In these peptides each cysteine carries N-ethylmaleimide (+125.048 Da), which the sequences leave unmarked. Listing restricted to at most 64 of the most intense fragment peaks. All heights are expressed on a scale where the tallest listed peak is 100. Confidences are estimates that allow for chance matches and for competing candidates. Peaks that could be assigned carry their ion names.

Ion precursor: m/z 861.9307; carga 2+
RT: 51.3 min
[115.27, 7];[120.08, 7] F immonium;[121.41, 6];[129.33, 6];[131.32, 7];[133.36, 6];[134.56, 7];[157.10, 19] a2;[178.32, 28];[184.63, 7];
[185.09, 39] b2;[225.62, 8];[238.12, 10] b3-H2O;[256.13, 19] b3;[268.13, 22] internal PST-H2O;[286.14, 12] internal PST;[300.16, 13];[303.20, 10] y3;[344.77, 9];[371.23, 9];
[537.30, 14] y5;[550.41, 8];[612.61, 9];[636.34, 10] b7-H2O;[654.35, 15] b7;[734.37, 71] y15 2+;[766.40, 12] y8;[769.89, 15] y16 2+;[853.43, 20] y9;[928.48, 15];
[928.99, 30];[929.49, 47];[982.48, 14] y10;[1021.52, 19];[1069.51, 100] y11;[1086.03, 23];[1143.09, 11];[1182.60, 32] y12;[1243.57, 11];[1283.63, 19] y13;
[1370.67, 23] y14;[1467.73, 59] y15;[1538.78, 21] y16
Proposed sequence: SPAPSTISESSAASFGVK (secure)
Chemical formula: C74H119N19O28
Monoisotopic mass: 1721.8472 Da
Error: -0.2 ppm
Matched intensity: 66%
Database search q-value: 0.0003
Observed mass: 1721.847 Da
Order not fixed by the main ion series: S1-P2, S11-A13, S14-F15, G16-K18

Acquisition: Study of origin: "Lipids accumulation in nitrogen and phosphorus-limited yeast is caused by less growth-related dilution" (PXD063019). Species listed for the study: Yarrowia lipolytica and Rhodotorula toruloides. Experimental condition: strain: IFO0880; material: cells; method: label-free data-dependent acquisition, Orbitrap Fusion Lumos. The protease used was trypsin. The method of fragmentation was HCD.